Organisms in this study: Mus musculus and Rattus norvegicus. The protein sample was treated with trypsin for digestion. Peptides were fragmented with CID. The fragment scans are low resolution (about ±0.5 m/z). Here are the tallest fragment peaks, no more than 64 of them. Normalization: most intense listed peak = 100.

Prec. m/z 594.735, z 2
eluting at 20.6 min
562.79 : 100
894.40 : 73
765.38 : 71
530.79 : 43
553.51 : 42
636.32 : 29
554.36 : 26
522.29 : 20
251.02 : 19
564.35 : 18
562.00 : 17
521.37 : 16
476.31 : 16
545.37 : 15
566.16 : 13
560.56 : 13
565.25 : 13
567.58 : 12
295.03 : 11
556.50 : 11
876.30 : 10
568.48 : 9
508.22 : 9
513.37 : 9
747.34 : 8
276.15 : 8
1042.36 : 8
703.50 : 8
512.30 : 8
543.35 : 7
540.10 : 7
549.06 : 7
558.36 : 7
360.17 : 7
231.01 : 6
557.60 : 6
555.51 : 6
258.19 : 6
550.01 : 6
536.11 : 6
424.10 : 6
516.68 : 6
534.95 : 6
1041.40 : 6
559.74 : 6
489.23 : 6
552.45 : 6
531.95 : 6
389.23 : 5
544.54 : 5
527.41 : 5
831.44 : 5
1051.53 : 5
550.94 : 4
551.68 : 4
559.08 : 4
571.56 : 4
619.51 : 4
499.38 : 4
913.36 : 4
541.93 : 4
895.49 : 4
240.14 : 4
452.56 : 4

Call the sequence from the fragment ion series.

Since the precursor at m/z 594.735 has charge 2+, its neutral mass is 1187.455 Da.

y ions, from the C-terminus, starting at water plus a proton (19.018):
y2 276.15: +257.13 = a gap consistent with A + W, or C(+57.02) + P, or E + K/Q, or R + T
y3 389.23: +113.08 = L/I
y4 476.31: +87.08 = S
y5 636.32: +160.01 = C(+57.02)
y6 765.38: +129.06 = E
y7 894.40: +129.02 = E
y8 1041.40: +147.00 = tentatively F, or M(+15.99)
What is left from the last y ion to MH+: 147.06 = tentatively F, or M(+15.99)

b series from the N-terminal end, starting value H+ (1.007):
b2 295.03: +294.02 = a gap consistent with F + F, or F + M(+15.99), or M + Y, or M(+15.99) + M(+15.99)
b3 424.10: +129.07 = E
b? 913.36: +489.26 = an unassigned stretch
b? 1042.36: +129.00 = E
From the last b ion up to MH+ less water: 128.09 = K/Q

Together the steps give [147.06 Da][147.00 Da]EEC[+57.0215]SLE(K/Q), with each open stretch written as its mass. Mass does not tell L from I, so L stands for either.

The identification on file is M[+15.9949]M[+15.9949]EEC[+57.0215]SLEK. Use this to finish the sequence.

The gap of 147.06 is M[+15.9949], calculated 147.035.
The gap of 147.00 is M[+15.9949], calculated 147.035.
The whole peptide comes to 1187.451 Da, against 1187.455 measured.

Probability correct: 0.99
Interpreted peaks: 258.19 is y2-H2O | 276.15 is y2 | 295.03 is b2 | 389.23 is y3 | 424.10 is b3 | 476.31 is y4 | 521.37 is y8^2 | 636.32 is y5 | 747.34 is y6-H2O | 765.38 is y6 | 876.30 is y7-H2O | 894.40 is y7 | 895.49 is y7 M+1 | 913.36 is b7 | 1041.40 is y8 | 1042.36 is b8